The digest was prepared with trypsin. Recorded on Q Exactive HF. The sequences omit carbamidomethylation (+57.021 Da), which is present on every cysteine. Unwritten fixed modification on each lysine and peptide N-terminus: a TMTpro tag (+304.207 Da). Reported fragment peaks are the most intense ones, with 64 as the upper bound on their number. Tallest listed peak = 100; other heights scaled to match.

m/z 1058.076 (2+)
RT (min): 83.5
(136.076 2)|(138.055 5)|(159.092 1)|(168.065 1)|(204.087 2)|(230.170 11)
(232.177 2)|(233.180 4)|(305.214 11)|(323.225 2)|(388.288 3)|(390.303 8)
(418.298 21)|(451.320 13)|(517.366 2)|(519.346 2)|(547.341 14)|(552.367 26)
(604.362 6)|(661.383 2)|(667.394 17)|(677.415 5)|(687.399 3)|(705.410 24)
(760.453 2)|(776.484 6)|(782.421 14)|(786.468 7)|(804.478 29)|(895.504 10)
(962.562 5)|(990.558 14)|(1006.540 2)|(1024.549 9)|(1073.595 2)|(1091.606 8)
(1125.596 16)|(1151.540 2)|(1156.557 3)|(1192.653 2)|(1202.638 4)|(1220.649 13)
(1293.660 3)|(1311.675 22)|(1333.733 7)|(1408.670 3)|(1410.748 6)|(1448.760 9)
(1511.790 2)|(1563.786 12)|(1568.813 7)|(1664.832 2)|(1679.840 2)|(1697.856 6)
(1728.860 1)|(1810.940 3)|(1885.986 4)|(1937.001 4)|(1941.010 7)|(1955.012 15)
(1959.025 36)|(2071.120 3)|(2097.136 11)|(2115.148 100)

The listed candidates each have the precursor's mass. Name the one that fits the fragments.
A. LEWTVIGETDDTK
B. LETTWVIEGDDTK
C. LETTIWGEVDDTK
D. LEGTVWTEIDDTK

Candidate D. Matched b and y ions by option: 12 for A, 12 for B, 12 for C and 24 for D.

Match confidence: firm, 99%
Assignments: 159.09 is W immonium, 305.21 is whole tag, 390.30 is a1, 418.30 is b1, 451.32 is y1, 519.35 is a2, 547.34 is b2, 552.37 is y2, 604.36 is b3, 667.39 is y3, 677.42 is a4, 687.40 is b4-H2O, 705.41 is b4, 776.48 is a5, 782.42 is y4, 786.47 is b5-H2O, 804.48 is b5, 895.50 is y5, 962.56 is a6, 990.56 is b6, 1006.54 is y6-H2O, 1024.55 is y6, 1073.60 is b7-H2O, 1091.61 is b7, 1125.60 is y7, 1192.65 is a8, 1202.64 is b8-H2O, 1220.65 is b8, 1293.66 is y8-H2O, 1311.68 is y8, 1333.73 is b9, 1410.75 is y9, 1448.76 is b10, 1511.79 is y10, 1563.79 is b11, 1568.81 is y11, 1664.83 is b12, 1679.84 is y12-H2O, 1697.86 is y12, 2115.15 is precursor